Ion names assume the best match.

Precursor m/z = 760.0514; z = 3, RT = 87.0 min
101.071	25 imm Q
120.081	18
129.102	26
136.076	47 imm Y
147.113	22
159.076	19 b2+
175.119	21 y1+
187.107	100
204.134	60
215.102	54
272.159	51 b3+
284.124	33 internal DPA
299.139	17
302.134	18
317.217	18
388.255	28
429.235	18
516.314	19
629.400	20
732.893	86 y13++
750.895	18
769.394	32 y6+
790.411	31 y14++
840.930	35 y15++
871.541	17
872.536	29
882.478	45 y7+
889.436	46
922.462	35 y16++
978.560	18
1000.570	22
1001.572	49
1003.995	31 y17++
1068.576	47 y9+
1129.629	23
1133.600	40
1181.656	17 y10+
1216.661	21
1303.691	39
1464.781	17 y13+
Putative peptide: TGIYYTDPADLSVIQETVHR (confidence 99%)
PTMs: none; Molecular formula: C101H156N26O34; Calculated mass: 2277.1277 Da; Precursor mass error: +2.0 ppm; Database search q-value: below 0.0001; Species: Bacteroides intestinalis; Stretches of unproven order: T1-G2, P8-D10, S12-V13, Q15-H19
Looks chimeric with: DVSSQEELLQALGK, charge 2, m/z 758.89; its peaks: 147.113 is y1+; 204.134 is y2+; 215.102 is b2+; 302.134 is b3+; 317.217 is y3+; 388.255 is y4+; 516.314 is y5+; 629.400 is y6+; 1000.570 is y9+

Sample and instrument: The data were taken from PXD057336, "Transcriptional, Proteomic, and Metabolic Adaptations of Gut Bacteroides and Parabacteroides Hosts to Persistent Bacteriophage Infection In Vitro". Enzyme used for proteolysis: trypsin. MS2 spectra: HCD, acquired on Orbitrap Exploris 480.